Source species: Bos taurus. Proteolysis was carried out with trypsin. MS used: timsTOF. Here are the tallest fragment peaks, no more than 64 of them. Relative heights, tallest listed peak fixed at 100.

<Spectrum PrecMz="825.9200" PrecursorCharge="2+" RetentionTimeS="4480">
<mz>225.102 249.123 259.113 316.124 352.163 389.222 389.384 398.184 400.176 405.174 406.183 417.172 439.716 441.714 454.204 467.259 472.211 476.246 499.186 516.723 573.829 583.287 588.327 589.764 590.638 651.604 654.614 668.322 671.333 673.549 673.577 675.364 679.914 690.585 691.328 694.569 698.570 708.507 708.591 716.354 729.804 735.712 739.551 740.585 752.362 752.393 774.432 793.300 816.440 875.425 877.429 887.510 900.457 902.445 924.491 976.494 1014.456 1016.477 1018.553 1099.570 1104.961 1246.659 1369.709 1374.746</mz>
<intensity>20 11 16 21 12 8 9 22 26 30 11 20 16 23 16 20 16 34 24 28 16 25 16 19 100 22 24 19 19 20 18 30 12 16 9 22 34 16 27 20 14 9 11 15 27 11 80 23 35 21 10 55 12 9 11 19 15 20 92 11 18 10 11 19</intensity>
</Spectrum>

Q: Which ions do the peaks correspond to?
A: y6 = 588.327; y7 +S = 675.364; y8 +V = 774.432; y9 +L = 887.510; y10 +M = 1018.553; y12 +EV = 1246.659; y13 +Q = 1374.746; b3 +EFQ = 405.174; b7 = 877.429; b8 +V = 976.494; y14-H2O++ = 752.393; a2 = 249.123

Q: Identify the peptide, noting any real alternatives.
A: EFQEVMLVSGELAAK
P(correct): 0.98

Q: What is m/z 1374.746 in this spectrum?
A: The peak at m/z 1374.746 is the ion y13, which here means the last 13 residues (QEVMLVSGELAAK), charge 1+.

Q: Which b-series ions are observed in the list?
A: b3, b7 and b8.

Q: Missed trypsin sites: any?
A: No missed sites.

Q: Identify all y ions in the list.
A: y6, y7, y8, y9, y10, y12 and y13.